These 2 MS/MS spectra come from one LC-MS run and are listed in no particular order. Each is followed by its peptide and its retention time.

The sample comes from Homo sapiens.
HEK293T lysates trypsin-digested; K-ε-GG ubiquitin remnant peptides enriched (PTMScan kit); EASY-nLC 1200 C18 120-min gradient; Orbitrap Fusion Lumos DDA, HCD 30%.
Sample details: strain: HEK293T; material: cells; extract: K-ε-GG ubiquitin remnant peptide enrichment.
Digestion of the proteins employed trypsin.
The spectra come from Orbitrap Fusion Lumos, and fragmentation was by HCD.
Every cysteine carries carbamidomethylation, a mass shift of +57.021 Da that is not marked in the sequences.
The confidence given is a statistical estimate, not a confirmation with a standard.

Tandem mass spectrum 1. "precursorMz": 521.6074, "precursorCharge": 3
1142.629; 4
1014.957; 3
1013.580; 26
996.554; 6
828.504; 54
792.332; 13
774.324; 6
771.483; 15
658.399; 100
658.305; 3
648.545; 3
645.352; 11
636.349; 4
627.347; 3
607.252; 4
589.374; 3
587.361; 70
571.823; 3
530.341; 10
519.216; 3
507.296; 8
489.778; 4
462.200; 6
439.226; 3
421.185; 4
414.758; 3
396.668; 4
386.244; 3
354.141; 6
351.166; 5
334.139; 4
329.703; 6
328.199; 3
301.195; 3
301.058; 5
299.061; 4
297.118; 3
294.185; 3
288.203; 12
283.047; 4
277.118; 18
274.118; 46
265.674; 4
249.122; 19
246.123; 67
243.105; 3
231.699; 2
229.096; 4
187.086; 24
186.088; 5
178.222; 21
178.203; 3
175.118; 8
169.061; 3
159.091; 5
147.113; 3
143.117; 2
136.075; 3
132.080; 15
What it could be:
#1 SWFEGQGLAGK(+114.04)LR - firm, 99%
Annotated peaks: 658.399 [y5], 587.361 [y4], 246.123 [a2], 828.504 [y7], 274.118 [b2], 1013.580 [y9], 249.122 [internal-FE-CO], 277.118 [internal-FE], 771.483 [y6], 792.332 [b7], 288.203 [y2], 645.352 [y11++], 530.341 [y3], 175.118 [y1], 507.296 [y9++], 774.324 [b7-H2O], 329.703 [y5++], 462.200 [internal-FEGQ], 996.554 [y9-NH3], 159.091 [imm. W], 186.088 [internal-GQ], 636.349 [y11-H2O++], 1142.629 [y10], 421.185 [b3], 334.139 [internal-FEG], 607.252 [b5], 265.674 [y3++], 414.758 [y7++], 294.185 [y4++], 571.823 [y10++], 386.244 [y6++]
Retention time: 68.1 min

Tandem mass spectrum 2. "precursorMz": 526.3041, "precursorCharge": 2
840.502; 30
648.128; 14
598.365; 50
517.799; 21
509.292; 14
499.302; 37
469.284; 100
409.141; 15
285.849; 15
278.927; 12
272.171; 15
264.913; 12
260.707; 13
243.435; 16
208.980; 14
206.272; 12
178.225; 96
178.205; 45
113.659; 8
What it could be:
#1 NPK(+114.04)VLNPR - firm, 99%
Annotated peaks: 469.284 [y7++], 598.365 [y5], 499.302 [y4], 840.502 [y6], 272.171 [y2]
Retention time: 35.4 min